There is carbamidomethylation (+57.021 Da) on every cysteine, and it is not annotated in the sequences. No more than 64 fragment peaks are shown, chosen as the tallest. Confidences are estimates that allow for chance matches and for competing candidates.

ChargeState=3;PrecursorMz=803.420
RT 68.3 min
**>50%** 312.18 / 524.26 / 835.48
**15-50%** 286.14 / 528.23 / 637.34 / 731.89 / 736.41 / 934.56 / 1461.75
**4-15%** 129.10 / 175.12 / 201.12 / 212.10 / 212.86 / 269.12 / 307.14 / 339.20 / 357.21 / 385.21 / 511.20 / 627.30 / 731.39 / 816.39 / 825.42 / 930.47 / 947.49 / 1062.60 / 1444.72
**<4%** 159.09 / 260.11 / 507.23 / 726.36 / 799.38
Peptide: LDGVSNFTLPNGMQVVVIPDHR
Assignment confidence: 99%
Calculated mass: 2407.2318 Da
Explained intensity: 90%
Measured neutral mass: 2407.238 Da
Order not fixed by the main ion series: L1-G3, S5-L9, P10-M13, P19-D20
Labelled peaks:
* 175.12 = y1
* 201.12 = a2
* 212.10 = PN internal
* 260.11 = MQ internal
* 269.12 = PNG internal
* 286.14 = b3
* 312.18 = y2
* 357.21 = a4
* 385.21 = b4
* 507.23 = y4-NH3
* 524.26 = y4
* 528.23 = PNGMQ internal
* 637.34 = y5
* 731.39 = y13^2
* 731.89 = y13^2 iso1
* 736.41 = y6
* 816.39 = b8-H2O
* 835.48 = y7
* 930.47 = b9-NH3
* 934.56 = y8
* 947.49 = b9
* 1062.60 = y9
* 1444.72 = y13-NH3
* 1461.75 = y13

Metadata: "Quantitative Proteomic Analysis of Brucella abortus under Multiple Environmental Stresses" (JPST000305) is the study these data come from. Sample source (organism): Brucella abortus. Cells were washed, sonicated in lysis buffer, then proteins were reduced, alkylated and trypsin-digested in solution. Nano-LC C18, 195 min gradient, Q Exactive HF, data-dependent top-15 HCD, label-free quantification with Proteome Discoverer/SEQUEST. Sample conditions: strain: 104-M; material: cells. Proteins were cut into peptides with trypsin.